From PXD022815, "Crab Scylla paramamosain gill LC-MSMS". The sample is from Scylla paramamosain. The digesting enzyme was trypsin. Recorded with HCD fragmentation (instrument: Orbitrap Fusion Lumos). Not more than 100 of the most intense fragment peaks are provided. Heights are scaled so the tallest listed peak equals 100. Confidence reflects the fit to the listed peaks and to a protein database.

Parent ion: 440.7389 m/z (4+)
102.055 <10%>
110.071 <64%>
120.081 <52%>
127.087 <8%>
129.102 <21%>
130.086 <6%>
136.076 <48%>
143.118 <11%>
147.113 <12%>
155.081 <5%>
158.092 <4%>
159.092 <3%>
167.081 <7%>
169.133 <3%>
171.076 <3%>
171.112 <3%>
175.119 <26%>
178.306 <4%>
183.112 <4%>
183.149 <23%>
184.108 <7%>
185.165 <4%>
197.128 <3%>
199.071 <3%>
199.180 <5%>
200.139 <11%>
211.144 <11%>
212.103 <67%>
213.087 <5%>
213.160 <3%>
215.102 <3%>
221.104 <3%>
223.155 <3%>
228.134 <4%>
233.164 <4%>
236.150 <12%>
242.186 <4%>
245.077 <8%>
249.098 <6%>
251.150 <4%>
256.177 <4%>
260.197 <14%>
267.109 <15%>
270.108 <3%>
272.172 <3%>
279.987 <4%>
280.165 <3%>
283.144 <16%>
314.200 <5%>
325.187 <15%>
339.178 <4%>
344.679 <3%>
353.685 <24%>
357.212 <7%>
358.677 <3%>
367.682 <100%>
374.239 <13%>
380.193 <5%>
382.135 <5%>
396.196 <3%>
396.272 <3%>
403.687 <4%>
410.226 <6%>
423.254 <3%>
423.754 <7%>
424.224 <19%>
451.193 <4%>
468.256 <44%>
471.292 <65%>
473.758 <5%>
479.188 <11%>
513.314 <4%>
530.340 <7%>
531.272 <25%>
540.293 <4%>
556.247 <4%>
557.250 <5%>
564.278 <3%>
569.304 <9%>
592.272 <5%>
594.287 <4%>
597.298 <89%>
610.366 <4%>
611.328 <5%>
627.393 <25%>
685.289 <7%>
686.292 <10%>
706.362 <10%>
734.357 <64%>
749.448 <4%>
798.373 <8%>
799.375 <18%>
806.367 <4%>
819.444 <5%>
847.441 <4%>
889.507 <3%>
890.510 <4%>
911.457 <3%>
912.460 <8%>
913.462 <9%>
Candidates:
#1 RVPDEHIVDEVPNIK, probability 0.99
Modified residues: none
Calculated mass: 1758.9264 Da
Mass error: +0.0 ppm
Explained intensity: 67%
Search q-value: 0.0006
Neutral mass: 1758.926 Da
Residues whose order the peaks leave open: R1-V2, P3-D4, E10-V11
Assigned peaks:
b6++: 367.682
b5+: 597.298
PN internal: 212.103
y4+: 471.292
immonium H: 110.071
b6+: 734.357
b2-NH3++: 120.081
b4+: 468.256
b9++: 531.272
y1-H2O+: 129.102
b7++: 424.224
EH internal: 267.109
PNI internal: 325.187
y2+: 260.197
y3+: 374.239
y4++: 236.150
y1+: 147.113
NI-CO internal: 200.139
PDEH internal: 479.188
immonium E: 102.055
a6+: 706.362
a5+: 569.304
DE internal: 245.077
PN-CO internal: 184.108
y3-NH3+: 357.212
EH-H2O internal: 249.098
y1-NH3+: 130.086
PDEHI internal: 592.272
b8++: 473.758
EHI internal: 380.193
PD internal: 213.087
DEH internal: 382.135
a7+: 819.444
y2-H2O+: 242.186
NI internal: 228.134
IV-CO internal: 185.165
b7+: 847.441
b2+: 256.177
HI internal: 251.150
HI-CO internal: 223.155
VP-CO internal: 169.133
b6-H2O++: 358.677
VP internal: 197.128
VD internal: 215.102
IV internal: 213.160
Likely also present: FYPLLEDHER (3+), giving y1+ 175.119, y4+ 556.247, y5+ 685.289, y6+ 798.373, y7+ 911.457